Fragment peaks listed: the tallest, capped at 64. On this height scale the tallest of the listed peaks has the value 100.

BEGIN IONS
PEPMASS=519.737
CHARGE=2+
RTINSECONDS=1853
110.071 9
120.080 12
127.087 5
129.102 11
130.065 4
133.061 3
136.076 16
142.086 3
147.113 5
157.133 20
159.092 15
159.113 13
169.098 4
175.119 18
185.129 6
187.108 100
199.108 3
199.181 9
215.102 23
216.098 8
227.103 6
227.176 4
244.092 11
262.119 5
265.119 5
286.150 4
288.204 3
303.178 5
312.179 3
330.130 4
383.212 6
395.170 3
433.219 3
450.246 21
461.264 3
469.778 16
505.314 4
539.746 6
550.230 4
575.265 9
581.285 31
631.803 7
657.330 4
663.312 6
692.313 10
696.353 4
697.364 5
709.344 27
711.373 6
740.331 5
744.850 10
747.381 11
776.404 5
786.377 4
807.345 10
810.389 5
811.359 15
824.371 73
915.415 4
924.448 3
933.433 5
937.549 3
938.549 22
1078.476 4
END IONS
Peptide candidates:
1. DVDQMFQR [99%]
Modifications: none
Calculated mass: 1037.4600 Da
Explained intensity: 52%
Bond coverage: 6 of 7
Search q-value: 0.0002
Source protein: Guanylate-binding protein 2 (GBP2, P32456)
Protein positions: 373-380
Measured neutral mass: 1037.459 Da
Order not fixed by the main ion series: D1-V2
Peak assignments:
ion	m/z
y1	175.119
y2	303.178
y3	450.246
y4	581.285
y5	709.344
y6	824.371
b2	215.102
b3	330.130
y2-NH3	286.150
y3-NH3	433.219
y5-NH3	692.313
y6-NH3	807.345
a2	187.108
int. DQ-CO	216.098
int. DQ	244.092
imm F	120.080

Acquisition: The sample derives from Homo sapiens. Experimental condition: material: colon biopsy tissue; clinical group: severe ulcerative colitis; treatment: none (no infliximab history). Protease for the digest: trypsin. Instrument: Orbitrap Exploris 480, HCD.